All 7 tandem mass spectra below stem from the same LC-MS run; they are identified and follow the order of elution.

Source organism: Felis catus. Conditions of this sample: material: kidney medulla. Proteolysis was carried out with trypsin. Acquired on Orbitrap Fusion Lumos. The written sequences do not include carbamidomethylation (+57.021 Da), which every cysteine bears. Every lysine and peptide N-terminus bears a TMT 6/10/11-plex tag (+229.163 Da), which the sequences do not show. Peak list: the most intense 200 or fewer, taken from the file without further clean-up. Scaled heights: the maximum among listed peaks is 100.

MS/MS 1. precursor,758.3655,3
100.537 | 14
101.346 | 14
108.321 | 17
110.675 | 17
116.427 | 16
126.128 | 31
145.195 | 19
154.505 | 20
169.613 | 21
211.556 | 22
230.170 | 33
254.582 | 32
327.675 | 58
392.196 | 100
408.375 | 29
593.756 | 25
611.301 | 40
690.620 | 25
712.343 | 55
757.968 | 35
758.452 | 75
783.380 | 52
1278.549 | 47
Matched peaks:
m/z 126.128: reporter
m/z 230.170: intact tag
m/z 327.675: b4²⁺
m/z 392.196: b5²⁺
m/z 611.301: y4
m/z 712.343: y5
m/z 783.380: b5
m/z 1278.549: y10
Peptide: SHEAEIVEGENHTYCIR
Assignment confidence: probable, 90%
Modified residues: only the fixed ones
Measured neutral mass: 2272.075 Da

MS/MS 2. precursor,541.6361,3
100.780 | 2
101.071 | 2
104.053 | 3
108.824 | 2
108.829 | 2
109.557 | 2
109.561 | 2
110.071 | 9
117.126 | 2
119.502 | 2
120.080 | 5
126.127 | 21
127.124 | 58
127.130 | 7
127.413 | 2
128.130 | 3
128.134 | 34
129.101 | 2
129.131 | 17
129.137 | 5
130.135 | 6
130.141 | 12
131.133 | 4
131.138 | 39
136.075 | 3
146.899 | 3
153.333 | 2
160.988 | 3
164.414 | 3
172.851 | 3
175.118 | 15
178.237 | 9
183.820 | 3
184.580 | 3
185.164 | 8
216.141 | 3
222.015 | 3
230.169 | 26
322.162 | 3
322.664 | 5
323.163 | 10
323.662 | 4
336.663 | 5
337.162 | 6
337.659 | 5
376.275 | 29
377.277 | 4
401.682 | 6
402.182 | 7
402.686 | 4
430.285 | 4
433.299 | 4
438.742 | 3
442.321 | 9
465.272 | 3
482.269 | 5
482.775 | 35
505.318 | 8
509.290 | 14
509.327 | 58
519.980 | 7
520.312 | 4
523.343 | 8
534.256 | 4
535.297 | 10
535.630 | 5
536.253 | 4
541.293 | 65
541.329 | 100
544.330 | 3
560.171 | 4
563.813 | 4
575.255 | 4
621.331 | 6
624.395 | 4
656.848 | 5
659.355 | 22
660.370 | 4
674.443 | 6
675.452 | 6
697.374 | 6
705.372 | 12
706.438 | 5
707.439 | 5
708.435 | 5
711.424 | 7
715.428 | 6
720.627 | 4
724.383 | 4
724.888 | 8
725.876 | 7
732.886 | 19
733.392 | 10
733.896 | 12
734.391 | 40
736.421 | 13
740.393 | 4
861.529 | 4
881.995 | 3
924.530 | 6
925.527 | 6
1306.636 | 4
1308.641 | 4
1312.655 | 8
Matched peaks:
m/z 104.053: M immonium
m/z 126.127: reporter
m/z 127.124: reporter
m/z 127.130: reporter
m/z 128.130: reporter
m/z 128.134: reporter
m/z 129.131: reporter
m/z 129.137: reporter
m/z 130.135: reporter
m/z 130.141: reporter
m/z 131.133: reporter
m/z 131.138: reporter
m/z 175.118: y1
m/z 230.169: intact tag
m/z 430.285: b2
m/z 482.775: y6²⁺
m/z 544.330: b3
m/z 659.355: b4
m/z 660.370: b8²⁺
m/z 715.428: y4-NH3
m/z 724.888: b9²⁺
Peptide: SLNDMTAKER
Assignment confidence: probable, 90%
Modified residues: only the fixed ones
Measured neutral mass: 1621.886 Da

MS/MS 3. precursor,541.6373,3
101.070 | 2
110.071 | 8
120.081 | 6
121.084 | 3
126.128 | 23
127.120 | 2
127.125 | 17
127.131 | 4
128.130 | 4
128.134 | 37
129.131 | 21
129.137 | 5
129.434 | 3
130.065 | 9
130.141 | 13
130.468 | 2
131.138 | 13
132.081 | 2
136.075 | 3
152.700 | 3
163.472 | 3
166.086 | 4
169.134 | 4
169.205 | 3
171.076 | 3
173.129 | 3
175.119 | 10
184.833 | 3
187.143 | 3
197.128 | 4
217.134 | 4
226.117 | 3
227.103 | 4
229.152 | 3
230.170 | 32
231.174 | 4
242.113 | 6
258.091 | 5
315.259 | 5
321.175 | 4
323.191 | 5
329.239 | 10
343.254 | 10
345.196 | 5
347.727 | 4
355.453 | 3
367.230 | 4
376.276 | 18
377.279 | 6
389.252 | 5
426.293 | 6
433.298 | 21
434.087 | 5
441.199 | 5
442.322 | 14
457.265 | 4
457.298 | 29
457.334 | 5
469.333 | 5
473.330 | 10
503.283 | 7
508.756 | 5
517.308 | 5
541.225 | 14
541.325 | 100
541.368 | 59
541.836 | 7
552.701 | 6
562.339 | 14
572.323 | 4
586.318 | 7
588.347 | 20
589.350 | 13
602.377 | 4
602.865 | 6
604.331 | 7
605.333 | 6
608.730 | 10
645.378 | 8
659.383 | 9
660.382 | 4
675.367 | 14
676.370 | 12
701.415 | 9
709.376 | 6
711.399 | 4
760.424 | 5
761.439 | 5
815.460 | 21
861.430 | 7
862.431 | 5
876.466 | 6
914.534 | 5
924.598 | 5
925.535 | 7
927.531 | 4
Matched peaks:
m/z 101.070: Q immonium
m/z 120.081: F immonium
m/z 126.128: reporter
m/z 127.120: reporter
m/z 127.125: reporter
m/z 127.131: reporter
m/z 128.130: reporter
m/z 128.134: reporter
m/z 129.131: reporter
m/z 129.137: reporter
m/z 130.141: reporter
m/z 131.138: reporter
m/z 230.170: intact tag
m/z 231.174: intact tag iso1
m/z 329.239: b1
m/z 376.276: y1
m/z 377.279: y1 iso1
m/z 433.298: y2
m/z 457.298: b2
m/z 562.339: y3
m/z 645.378: y4-CH4SO
m/z 701.415: b4
m/z 709.376: y4
m/z 815.460: b5
m/z 914.534: b6
Peptide: VQPFNVM[+15.9949]EGK
Assignment confidence: secure, 99%
Modified residues: oxidation on M7
Measured neutral mass: 1621.890 Da

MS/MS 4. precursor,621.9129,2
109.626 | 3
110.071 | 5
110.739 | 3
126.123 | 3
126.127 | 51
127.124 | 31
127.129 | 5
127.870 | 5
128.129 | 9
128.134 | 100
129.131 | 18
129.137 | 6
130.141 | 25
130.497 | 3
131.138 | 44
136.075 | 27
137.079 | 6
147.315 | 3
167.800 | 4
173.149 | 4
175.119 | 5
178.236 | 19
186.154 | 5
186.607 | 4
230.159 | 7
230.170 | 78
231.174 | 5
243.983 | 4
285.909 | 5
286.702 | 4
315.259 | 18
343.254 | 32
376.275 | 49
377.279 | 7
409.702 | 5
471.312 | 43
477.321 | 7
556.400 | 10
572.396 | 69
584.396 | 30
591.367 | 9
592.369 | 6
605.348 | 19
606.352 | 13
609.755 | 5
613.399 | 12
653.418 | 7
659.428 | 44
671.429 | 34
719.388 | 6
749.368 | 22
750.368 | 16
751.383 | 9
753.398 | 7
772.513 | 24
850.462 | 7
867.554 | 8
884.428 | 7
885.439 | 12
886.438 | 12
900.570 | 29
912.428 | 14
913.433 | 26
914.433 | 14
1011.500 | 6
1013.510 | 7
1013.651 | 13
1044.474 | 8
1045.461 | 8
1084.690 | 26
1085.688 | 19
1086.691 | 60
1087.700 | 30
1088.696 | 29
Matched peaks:
m/z 126.123: reporter
m/z 126.127: reporter
m/z 127.124: reporter
m/z 127.129: reporter
m/z 128.129: reporter
m/z 128.134: reporter
m/z 129.131: reporter
m/z 129.137: reporter
m/z 130.141: reporter
m/z 131.138: reporter
m/z 230.170: intact tag
m/z 231.174: intact tag iso1
m/z 315.259: a1
m/z 343.254: b1
m/z 376.275: y1
m/z 377.279: y1 iso1
m/z 471.312: b2
m/z 556.400: a3
m/z 572.396: y3
m/z 584.396: b3
m/z 613.399: precursor-NH3²⁺
m/z 653.418: b4-H2O
m/z 659.428: y4
m/z 671.429: b4
m/z 772.513: y5
m/z 867.554: b6
m/z 900.570: y6
Peptide: LQLSPVK
Assignment confidence: probable, 95%
Modified residues: only the fixed ones
Measured neutral mass: 1241.811 Da

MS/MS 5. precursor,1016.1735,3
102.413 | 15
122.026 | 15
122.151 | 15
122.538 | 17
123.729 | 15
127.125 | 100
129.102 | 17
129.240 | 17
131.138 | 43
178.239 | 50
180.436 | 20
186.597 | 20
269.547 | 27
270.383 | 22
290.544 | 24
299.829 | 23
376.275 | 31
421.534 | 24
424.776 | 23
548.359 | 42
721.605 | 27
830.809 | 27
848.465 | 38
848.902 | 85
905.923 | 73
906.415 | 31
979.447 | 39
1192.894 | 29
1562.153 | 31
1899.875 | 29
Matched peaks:
m/z 127.125: reporter
m/z 131.138: reporter
m/z 376.275: y1
m/z 548.359: y3
m/z 848.465: y6
m/z 848.902: b12²⁺
m/z 905.923: b13²⁺
m/z 979.447: b14²⁺
m/z 1899.875: y14-H2O
Peptide: ISFRPGNQECYDNFLQNGETAK
Assignment confidence: probable, 90%
Modified residues: only the fixed ones
Measured neutral mass: 3045.499 Da

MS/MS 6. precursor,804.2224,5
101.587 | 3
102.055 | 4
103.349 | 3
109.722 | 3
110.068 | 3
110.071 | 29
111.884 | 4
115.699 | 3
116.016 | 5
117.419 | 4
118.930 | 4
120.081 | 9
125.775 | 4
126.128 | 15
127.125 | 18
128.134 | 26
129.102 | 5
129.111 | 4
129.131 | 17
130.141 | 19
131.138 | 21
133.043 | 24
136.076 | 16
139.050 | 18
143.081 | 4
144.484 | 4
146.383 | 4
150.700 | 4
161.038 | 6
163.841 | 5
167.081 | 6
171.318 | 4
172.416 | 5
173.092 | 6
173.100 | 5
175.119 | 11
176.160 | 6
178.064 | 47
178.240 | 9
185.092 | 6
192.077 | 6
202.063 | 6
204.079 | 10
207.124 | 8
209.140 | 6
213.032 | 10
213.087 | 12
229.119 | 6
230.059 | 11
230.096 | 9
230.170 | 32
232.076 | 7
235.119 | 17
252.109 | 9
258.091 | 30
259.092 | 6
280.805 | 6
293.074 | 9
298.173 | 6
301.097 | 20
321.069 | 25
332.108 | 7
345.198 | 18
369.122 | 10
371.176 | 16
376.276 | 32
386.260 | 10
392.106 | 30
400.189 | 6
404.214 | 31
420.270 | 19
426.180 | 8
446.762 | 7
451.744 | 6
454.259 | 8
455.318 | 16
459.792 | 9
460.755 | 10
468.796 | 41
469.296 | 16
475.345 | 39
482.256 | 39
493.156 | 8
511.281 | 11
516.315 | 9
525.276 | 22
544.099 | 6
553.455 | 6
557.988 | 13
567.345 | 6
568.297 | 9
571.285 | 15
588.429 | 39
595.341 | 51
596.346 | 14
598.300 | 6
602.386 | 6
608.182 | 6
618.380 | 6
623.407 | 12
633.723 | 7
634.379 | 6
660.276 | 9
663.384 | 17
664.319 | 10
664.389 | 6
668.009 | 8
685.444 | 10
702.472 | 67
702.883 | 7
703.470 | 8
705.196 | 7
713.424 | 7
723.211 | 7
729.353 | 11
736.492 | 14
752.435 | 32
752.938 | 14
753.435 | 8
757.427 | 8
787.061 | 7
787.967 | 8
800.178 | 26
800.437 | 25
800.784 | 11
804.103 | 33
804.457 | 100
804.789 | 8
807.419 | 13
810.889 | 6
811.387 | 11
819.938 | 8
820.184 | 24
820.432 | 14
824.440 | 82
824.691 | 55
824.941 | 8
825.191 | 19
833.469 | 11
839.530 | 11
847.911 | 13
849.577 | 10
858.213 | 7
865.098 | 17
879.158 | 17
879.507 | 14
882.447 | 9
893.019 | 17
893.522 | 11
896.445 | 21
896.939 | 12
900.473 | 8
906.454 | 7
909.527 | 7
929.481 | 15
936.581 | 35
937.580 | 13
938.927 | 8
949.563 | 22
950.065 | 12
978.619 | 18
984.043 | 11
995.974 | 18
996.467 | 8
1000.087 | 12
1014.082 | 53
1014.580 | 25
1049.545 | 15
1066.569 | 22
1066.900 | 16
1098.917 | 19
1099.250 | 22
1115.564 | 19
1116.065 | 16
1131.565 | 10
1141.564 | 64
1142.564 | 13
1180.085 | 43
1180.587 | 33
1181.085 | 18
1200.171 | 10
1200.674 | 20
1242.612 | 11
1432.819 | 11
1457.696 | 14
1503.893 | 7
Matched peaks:
m/z 102.055: E immonium
m/z 110.071: H immonium
m/z 120.081: F immonium
m/z 126.128: reporter
m/z 127.125: reporter
m/z 128.134: reporter
m/z 129.131: reporter
m/z 130.141: reporter
m/z 131.138: reporter
m/z 133.043: C(cam) immonium
m/z 136.076: Y immonium
m/z 175.119: y1
m/z 230.170: intact tag
m/z 298.173: b3²⁺
m/z 345.198: b1
m/z 371.176: internal PCL
m/z 404.214: b5²⁺
m/z 454.259: a2
m/z 460.755: b6²⁺
m/z 482.256: b2
m/z 516.315: y4
m/z 525.276: b7²⁺
m/z 557.988: b11³⁺
m/z 567.345: a3
m/z 571.285: y9²⁺
m/z 595.341: b3
m/z 596.346: b3 iso1
m/z 623.407: internal PKPA
m/z 663.384: y5
m/z 664.319: y16³⁺
m/z 664.389: y5 iso1
m/z 729.353: y12²⁺
m/z 736.492: internal PKPAL
m/z 752.435: b9²⁺
m/z 752.938: b9²⁺ iso1
m/z 753.435: b9²⁺ iso2
m/z 800.437: y6
m/z 807.419: b5
m/z 810.889: y13²⁺
m/z 811.387: y13²⁺ iso1
m/z 849.577: internal PKPALL
m/z 893.019: b12²⁺
m/z 893.522: b12²⁺ iso1
m/z 909.527: internal PDLEPK
m/z 929.481: y7
m/z 938.927: y15-NH3²⁺
m/z 949.563: b13²⁺
m/z 950.065: b13²⁺ iso1
m/z 995.974: y16²⁺
m/z 1014.082: b14²⁺
m/z 1014.580: b14²⁺ iso1
m/z 1049.545: b7
m/z 1141.564: y9
m/z 1142.564: y9 iso1
m/z 1242.612: y10
m/z 1457.696: y12
Peptide: DHLPDLEPKPALLEPCLYTNTPDEHFILDR
Assignment confidence: secure, 99%
Modified residues: only the fixed ones
Measured neutral mass: 4016.076 Da

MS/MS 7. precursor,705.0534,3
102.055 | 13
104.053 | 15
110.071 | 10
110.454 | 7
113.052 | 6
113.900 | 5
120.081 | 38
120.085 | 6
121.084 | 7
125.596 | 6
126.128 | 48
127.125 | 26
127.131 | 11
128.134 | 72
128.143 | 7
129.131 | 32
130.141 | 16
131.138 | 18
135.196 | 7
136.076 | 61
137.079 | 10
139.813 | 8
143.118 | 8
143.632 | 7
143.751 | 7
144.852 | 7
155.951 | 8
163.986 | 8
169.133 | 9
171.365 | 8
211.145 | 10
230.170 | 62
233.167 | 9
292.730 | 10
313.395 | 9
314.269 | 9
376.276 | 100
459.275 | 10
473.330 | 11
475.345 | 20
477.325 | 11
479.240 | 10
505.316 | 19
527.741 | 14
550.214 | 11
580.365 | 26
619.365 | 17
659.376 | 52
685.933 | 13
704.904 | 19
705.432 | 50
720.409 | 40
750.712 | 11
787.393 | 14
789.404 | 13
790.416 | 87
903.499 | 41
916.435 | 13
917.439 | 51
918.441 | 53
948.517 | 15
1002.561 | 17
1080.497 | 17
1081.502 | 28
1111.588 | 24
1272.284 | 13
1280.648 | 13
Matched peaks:
m/z 102.055: E immonium
m/z 104.053: M immonium
m/z 126.128: reporter
m/z 127.125: reporter
m/z 127.131: reporter
m/z 128.134: reporter
m/z 128.143: reporter
m/z 129.131: reporter
m/z 130.141: reporter
m/z 131.138: reporter
m/z 136.076: Y immonium
m/z 137.079: Y immonium iso1
m/z 230.170: intact tag
m/z 376.276: y1
m/z 505.316: y2
m/z 619.365: y3
m/z 659.376: b5
m/z 720.409: y4
m/z 790.416: b6
m/z 903.499: b7
m/z 948.517: y6
m/z 1002.561: b8
m/z 1111.588: y7
m/z 1280.648: b10
Peptide: GAMGIMLVYDITNEK
Assignment confidence: secure, 99%
Modified residues: only the fixed ones
Measured neutral mass: 2112.138 Da